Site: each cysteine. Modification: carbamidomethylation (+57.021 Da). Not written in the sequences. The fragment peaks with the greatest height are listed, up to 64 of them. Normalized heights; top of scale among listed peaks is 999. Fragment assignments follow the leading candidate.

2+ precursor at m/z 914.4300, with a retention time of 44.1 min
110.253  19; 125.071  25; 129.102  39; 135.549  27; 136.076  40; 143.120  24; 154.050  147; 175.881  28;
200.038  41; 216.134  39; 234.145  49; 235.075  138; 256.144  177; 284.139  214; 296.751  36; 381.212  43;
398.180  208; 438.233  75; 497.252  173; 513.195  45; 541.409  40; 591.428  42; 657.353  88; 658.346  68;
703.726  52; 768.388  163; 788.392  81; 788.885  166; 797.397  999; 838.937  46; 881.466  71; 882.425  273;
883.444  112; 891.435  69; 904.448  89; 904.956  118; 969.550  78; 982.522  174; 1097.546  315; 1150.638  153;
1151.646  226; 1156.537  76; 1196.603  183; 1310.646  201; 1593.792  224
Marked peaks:
234.145 → y2 +SK
381.212 → y3 +F
438.233 → y4 +G
768.388 → y7 +SKD
881.466 → y8 +L
982.522 → y9 +T
1097.546 → y10 +D
1196.603 → y11 +V
1310.646 → y12 +N
1593.792 → y14 +PW
797.397 → y14++
235.075 → b2 +SM[Oxidation]
129.102 → y1-H2O
216.134 → y2-H2O
788.392 → y14-H2O++
788.885 → y14-NH3++
256.144 → int PW-CO
284.139 → int PW
398.180 → int PWN
497.252 → int PWNV
Best match: SM[Oxidation]PWNVDTLSKDGFSK
Estimated confidence: 0.99
Mods: oxidation on M2
Molecular formula: C80H122N20O27S
Calculated mass: 1826.8509 Da
Mass error: -3.0 ppm
Explained intensity: 66%
Backbone bonds with an ion: 10 of 15
From protein: Hsp90 co-chaperone Cdc37 (CDC37, Q16543)
Precursor neutral mass: 1826.845 Da
Residues the ladder does not order: S1-M2, P3-W4, S10-D12, S15-K16

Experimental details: Material from Homo sapiens was analysed. Proteolytic enzyme: trypsin. Fragmentation mode: HCD.